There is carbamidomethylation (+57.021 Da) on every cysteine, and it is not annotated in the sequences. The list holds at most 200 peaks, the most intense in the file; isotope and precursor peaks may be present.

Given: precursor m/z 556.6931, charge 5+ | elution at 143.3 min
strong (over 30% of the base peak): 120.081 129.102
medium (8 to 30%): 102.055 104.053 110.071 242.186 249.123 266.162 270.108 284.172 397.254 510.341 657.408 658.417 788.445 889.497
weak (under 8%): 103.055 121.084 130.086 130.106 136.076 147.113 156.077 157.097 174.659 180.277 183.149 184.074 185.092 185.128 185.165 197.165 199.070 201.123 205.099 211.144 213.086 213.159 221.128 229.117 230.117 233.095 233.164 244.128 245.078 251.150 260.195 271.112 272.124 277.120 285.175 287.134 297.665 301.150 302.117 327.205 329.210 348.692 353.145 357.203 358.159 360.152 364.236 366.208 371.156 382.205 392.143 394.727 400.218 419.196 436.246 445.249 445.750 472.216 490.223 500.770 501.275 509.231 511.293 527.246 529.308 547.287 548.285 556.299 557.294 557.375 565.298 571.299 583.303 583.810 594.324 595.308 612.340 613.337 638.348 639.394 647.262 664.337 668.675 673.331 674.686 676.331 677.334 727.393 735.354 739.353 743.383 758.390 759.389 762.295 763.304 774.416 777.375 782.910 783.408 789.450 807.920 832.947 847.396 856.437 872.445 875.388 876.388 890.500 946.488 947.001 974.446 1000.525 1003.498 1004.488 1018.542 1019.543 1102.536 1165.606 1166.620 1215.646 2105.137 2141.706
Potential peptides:
1. LKPGDTFEDLVKDGVFETMFLLHK 99%
PTMs: none | Chemical formula: C129H199N29O37S | Intensity explained: 76% | Backbone bonds with an ion: 16 of 23 | Protein match: Anoctamin-9 (Ano9, P86044) | Protein's organism: Mus musculus | Residues whose order the peaks leave open: L1-K2, P3-D5, D9-V11, K12-G14
Peaks accounted for:
mz,ion
102.055,imm. E
104.053,imm. M
110.071,imm. H
120.081,imm. F
121.084,imm. F iso1
129.102,y1-18
130.086,y1-17
130.106,y1-18 iso1
147.113,y1
157.097,internal GV
185.165,internal LV-28
201.123,internal DL-28
205.099,internal TM-28
213.159,internal LV
221.128,internal TF-28
229.117,internal DL
233.095,internal TM
242.186,b2
244.128,internal KD
245.078,internal ED
249.123,internal TF
251.150,internal LH
266.162,y2-18
270.108,internal PGD
271.112,internal PGD iso1
272.124,internal DGV
277.120,internal FE
284.172,y2
285.175,y2 iso1
297.665,b6-18^2+
301.150,internal KDG
329.210,y5^2+
358.159,internal EDL
364.236,internal LLH
371.156,internal PGDT
392.143,internal FED
394.727,y6^2+
397.254,y3
400.218,internal VKDG
436.246,y7-18^2+
445.249,y7^2+
445.750,y7^2+ iso1
500.770,y8-18^2+
501.275,y8-18^2+ iso1
510.341,y4
511.293,b5
583.303,y9^2+
583.810,y9^2+ iso1
594.324,b6-18
595.308,b6-17
612.340,b6
647.262,internal PGDTFE
657.408,y5
658.417,y5 iso1
758.390,b14^2+
759.389,b7
782.910,y13^2+
783.408,y13^2+ iso1
788.445,y6
789.450,y6 iso1
807.920,b15^2+
872.445,b16-18^2+
889.497,y7
890.500,y7 iso1
946.488,y16^2+
1000.525,y8-18
1018.542,y8
1019.543,y8 iso1
1165.606,y9
1215.646,b11

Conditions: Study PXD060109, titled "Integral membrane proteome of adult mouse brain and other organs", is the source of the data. This sample is of Mus musculus origin. Experimental condition: genotype: wild type; material: intestine; extract: integral membrane fraction (carbonate-extracted); time: adult. The protein sample was treated with trypsin for digestion.